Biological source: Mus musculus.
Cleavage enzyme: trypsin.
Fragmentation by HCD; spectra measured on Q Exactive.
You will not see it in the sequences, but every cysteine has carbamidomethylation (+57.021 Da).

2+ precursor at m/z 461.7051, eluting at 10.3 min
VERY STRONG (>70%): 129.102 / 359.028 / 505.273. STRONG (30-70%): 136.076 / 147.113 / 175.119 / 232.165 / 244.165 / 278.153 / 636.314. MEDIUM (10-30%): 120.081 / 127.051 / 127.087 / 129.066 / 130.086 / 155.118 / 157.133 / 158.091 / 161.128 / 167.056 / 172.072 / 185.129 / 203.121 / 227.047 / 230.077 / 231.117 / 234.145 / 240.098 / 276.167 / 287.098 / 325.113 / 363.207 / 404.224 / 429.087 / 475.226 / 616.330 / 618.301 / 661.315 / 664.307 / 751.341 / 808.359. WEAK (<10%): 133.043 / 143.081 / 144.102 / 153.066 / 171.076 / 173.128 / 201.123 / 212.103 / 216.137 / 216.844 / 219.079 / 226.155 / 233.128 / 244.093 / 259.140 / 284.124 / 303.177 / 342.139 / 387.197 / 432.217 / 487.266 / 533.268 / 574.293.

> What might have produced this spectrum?
1) GGGDMTQTR	0.99

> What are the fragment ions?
{"158.091": "y1-NH3", "172.072": "b3", "175.119": "y1", "230.077": "internal GGD", "259.140": "y2-NH3", "276.167": "y2", "287.098": "b4", "387.197": "y3-NH3", "404.224": "y3", "487.266": "y4-H2O", "505.273": "y4", "618.301": "y5-H2O", "636.314": "y5", "751.341": "y6", "808.359": "y7"}

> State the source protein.
Svs2 protein (Semg1, Q3B802), residues 75 to 83 (shared; other genes: 1).

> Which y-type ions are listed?
y1, y2, y3, y4, y5, y6 and y7.

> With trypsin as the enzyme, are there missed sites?
None.